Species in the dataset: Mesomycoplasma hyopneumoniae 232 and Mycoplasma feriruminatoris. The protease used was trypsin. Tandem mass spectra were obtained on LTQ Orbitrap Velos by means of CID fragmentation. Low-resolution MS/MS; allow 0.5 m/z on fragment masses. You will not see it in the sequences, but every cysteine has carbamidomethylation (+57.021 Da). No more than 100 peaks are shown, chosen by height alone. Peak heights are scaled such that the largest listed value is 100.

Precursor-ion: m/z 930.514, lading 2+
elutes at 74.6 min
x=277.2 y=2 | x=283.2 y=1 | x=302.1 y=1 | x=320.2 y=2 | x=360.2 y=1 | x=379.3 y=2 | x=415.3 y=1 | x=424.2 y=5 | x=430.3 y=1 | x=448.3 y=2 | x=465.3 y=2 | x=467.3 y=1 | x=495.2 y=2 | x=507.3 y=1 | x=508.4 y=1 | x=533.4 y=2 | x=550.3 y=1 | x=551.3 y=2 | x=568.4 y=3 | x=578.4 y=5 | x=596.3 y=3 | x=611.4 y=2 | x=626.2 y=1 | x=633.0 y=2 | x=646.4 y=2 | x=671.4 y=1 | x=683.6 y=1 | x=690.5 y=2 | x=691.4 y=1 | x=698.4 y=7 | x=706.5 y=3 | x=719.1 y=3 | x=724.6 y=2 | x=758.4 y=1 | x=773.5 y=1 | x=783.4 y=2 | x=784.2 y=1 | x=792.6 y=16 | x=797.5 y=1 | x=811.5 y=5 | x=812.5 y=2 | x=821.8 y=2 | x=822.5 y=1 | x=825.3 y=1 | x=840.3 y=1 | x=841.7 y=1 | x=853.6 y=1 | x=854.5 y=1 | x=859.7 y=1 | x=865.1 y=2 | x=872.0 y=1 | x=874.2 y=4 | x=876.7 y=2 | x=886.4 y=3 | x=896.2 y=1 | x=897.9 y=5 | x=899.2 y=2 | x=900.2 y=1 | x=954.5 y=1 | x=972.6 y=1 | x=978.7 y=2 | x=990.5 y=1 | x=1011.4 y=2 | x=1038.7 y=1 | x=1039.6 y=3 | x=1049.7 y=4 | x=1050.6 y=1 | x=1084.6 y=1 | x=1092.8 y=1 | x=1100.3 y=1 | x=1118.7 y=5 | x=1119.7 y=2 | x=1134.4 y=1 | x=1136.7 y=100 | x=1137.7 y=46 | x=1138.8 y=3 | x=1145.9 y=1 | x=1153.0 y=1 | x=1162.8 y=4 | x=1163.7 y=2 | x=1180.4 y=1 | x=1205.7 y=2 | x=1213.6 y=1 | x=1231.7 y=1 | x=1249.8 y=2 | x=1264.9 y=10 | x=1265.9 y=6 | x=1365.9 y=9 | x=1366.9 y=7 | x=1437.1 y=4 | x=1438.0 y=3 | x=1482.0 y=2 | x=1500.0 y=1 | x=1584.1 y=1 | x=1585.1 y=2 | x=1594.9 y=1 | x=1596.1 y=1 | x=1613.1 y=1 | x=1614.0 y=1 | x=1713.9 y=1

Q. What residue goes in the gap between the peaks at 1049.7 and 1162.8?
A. A gap of 113.1 fits leucine or isoleucine (L/I), residue mass 113.1.

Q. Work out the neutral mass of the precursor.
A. The neutral mass is 1859.013 Da, from (m/z − 1.00728) × 2.

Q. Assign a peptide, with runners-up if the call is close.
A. LYFATKPEVISYSITK (confidence 0.99)

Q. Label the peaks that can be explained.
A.
  277.2 b2
  424.2 b3
  568.4 a5
  578.4 b5-H2O
  596.3 b5
  698.4 y6
  706.5 b6-H2O
  719.1 y13++
  792.6 y14++
  811.5 y7
  812.5 y7 isotope
  874.2 y15++
  1039.6 y9
  1049.7 b9
  1050.6 b9 isotope
  1118.7 y10-H2O
  1136.7 y10
  1137.7 y10 isotope
  1162.8 b10
  1163.7 b10 isotope
  1264.9 y11
  1265.9 y11 isotope
  1365.9 y12
  1366.9 y12 isotope
  1437.1 y13
  1438.0 y13 isotope

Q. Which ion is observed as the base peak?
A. m/z 1136.7, ion y10, the last 10 residues (PEVISYSITK), charge 1+.

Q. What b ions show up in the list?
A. b2, b3, b5, b9 and b10.